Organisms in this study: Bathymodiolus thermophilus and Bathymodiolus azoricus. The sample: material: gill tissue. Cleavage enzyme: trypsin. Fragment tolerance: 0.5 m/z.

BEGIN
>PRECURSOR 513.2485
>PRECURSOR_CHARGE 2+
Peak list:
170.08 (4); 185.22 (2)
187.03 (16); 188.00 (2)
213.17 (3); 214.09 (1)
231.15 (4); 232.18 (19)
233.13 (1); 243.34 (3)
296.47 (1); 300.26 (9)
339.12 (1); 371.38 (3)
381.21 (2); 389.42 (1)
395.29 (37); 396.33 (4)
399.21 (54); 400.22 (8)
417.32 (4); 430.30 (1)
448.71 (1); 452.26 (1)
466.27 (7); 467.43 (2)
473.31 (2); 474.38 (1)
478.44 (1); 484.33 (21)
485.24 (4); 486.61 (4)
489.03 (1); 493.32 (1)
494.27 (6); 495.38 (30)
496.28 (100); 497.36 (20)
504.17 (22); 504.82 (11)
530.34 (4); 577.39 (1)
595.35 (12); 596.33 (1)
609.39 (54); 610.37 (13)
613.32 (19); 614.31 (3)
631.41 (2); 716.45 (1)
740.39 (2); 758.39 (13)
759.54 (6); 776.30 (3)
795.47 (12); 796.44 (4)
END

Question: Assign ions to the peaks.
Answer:
232.18,y2 +GR
395.29,y3 +Y
496.28,y4 +T
609.39,y5 +I
795.47,y7 +GE
231.15,b2 +ET
417.32,b4 +GE
530.34,b5 +I
631.41,b6 +T
213.17,b2-H2O
399.21,b4-H2O
613.32,b6-H2O
776.30,b7-H2O
504.17,precursor-H2O^2
396.33,y3+i
400.22,b4-H2O+i
497.36,y4+i
610.37,y5+i
796.44,y7+i

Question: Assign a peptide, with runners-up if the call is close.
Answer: ETGEITYGR
Certainty: 99%
Alternative assignments: none

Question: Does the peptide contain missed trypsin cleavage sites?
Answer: No site was missed.

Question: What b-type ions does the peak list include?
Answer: b2, b4, b5 and b6.

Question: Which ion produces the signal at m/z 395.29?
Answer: m/z 395.29 is due to y3, that is, the last 3 residues (YGR), charge 1+.

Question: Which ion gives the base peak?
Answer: m/z 496.28 represents y4, namely the last 4 residues (TYGR), charge 1+.